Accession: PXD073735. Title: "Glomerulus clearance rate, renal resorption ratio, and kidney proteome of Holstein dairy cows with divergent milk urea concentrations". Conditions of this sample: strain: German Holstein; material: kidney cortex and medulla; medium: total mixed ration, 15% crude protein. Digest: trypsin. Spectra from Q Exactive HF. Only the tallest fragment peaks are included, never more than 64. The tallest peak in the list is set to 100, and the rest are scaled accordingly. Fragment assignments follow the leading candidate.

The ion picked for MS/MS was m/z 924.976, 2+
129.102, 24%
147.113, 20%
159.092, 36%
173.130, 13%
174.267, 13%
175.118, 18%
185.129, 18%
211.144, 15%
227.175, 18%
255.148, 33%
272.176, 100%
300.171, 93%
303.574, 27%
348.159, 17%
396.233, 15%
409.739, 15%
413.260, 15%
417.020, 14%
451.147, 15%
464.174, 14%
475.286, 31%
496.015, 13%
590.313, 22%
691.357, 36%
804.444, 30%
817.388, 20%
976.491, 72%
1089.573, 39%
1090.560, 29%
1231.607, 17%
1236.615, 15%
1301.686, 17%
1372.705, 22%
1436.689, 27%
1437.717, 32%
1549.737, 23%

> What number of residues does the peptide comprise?
It contains 16 residues.

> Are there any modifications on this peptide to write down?
Yes. Reportable: oxidation on M6.

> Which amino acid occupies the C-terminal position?
Residue: lysine (K).

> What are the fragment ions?
mz,ion
147.113,y1 +K
475.286,y4 +SQL
590.313,y5 +D
691.357,y6 +T
804.444,y7 +L
976.491,y9 +GD
1089.573,y10 +L
1236.615,y11 +M[+15.9949]
1436.689,y13 +AE
300.171,b2 +WL
413.260,b3 +L
129.102,y1-H2O
272.176,a2
185.129,internal-LA
227.175,internal-LL
159.092,immonium W

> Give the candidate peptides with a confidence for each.
WLLAEM[+15.9949]LGDLTDSQLK (99%)

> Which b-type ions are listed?
b2 and b3.